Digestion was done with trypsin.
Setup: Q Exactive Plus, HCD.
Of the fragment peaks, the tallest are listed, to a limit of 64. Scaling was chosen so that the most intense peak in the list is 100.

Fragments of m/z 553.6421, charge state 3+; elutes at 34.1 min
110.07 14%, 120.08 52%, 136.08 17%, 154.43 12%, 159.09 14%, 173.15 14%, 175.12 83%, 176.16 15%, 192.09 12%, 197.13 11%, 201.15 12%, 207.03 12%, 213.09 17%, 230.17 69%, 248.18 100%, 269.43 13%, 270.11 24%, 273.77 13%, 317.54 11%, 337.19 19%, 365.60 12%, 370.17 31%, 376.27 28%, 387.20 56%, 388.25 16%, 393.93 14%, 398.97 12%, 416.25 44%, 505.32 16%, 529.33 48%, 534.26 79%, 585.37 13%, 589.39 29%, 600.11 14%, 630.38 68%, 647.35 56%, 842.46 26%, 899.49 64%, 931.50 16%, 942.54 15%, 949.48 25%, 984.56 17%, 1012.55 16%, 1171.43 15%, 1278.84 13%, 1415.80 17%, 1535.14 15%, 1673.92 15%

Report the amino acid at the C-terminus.
Arginine, R.

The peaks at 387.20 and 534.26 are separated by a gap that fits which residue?
The residue matching the gap of 147.06 is phenylalanine (F), residue mass 147.07.

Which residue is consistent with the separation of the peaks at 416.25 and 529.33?
Delta = 113.08; match: leucine or isoleucine (L/I) (residue mass 113.08).

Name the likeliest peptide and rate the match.
1. [TMT6plex]-WLTPDGLIFPDR (confidence 99%)

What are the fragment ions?
m/z 120.08: imm. F
m/z 159.09: imm. W
m/z 175.12: y1
m/z 213.09: PD internal
m/z 230.17: tag ion
m/z 270.11: PDG internal
m/z 370.17: y3-NH3
m/z 387.20: y3
m/z 388.25: a1
m/z 416.25: b1
m/z 529.33: b2
m/z 534.26: y4
m/z 630.38: b3
m/z 647.35: y5
m/z 842.46: b5
m/z 899.49: b6

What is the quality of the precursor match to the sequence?
The calculated m/z equals 553.6416; accordingly, the error equals +0.8 ppm.

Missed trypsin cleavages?
It has none.

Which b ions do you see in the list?
b1, b2, b3, b5 and b6.